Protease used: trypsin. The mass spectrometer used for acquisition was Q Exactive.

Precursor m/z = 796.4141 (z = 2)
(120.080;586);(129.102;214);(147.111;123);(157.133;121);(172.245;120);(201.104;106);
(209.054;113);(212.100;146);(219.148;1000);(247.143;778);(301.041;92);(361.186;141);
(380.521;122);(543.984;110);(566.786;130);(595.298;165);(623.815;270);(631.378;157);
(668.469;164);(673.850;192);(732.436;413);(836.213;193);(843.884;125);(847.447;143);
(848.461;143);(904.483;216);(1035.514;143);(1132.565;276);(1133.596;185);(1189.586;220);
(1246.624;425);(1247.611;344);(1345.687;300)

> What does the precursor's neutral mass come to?
By the relation M = (m/z − 1.00728) × 2, M is 1590.814 Da.

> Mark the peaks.
y1+ at 147.11, y6+ at 631.38, y7+ at 732.44, y8+ at 847.45, y9+ at 904.48, y10+ at 1035.51, y11+ at 1132.57, y11++ at 566.79, y12+ at 1189.59, y12++ at 595.30, y13+ at 1246.62, y13++ at 623.82, y14+ at 1345.69, b2+ at 247.14, y1-H2O+ at 129.10, a2+ at 219.15, GGP internal at 212.10, imm F at 120.08

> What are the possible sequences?
1. FVVGGPMGDTGLTGRK | almost certain, 99%

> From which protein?
S-adenosylmethionine synthase (metK, A0A0K2G880), residues 228 to 243.

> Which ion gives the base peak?
m/z: 219.148 | Ion: a2+ | Description: the first 2 residues (FV), charge 1+, minus CO

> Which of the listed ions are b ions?
b2.

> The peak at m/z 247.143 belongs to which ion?
m/z 247.143 is b2+: the first 2 residues (FV), charge 1+.